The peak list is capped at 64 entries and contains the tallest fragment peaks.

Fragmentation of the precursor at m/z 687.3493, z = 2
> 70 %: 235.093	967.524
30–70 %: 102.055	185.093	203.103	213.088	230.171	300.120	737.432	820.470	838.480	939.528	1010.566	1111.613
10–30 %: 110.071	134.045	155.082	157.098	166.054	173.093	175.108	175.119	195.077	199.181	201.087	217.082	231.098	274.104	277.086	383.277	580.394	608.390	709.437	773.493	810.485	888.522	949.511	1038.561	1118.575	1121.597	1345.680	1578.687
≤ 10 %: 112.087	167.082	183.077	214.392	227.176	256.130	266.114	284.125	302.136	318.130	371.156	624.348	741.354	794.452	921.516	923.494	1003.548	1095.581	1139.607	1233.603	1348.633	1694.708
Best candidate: LIRGPAETEATTD
Estimated probability: 0.99
Next best: none in contention
Modified residues: none
Monoisotopic mass: 1372.6834 Da
Precursor error: +0.5 ppm
Protein: Twinfilin-1 (TWF1, Q12792)
Protein positions: 338-350
Species: Homo sapiens
Peak labels: 102.055 -> E immonium, 112.087 -> R-NH3 immonium, 134.045 -> y1, 199.181 -> a2, 217.082 -> y2-H2O, 227.176 -> b2, 235.093 -> y2, 284.125 -> AET-H2O internal, 302.136 -> AET internal, 318.130 -> y3-H2O, 383.277 -> b3, 580.394 -> a6, 608.390 -> b6, 709.437 -> a7, 737.432 -> b7, 810.485 -> a8, 820.470 -> b8-H2O, 838.480 -> b8, 939.528 -> a9, 949.511 -> b9-H2O, 967.524 -> b9, 1010.566 -> a10, 1038.561 -> b10, 1111.613 -> a11, 1121.597 -> b11-H2O, 1139.607 -> b11

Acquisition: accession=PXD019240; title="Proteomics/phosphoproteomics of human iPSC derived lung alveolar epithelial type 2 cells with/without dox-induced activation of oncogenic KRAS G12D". Taxon: Homo sapiens. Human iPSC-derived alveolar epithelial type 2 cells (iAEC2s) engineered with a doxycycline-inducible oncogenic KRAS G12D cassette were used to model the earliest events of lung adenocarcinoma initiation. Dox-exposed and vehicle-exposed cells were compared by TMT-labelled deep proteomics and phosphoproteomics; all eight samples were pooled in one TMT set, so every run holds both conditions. Conditions of this sample: strain: iPSC line with NKX2-1 GFP and SFTPC tdTomato reporters; material: iPSC-derived alveolar epithelial type 2 cells; genotype: doxycycline-inducible KRAS G12D in AAVS1; extract: whole proteome; tmt mix: doxycycline vs vehicle. The digestion used trypsin. Mass spectrometer: Q Exactive HF-X. Peaks come from MaxQuant's processed lists, in which most multiply charged fragments are given as 1+.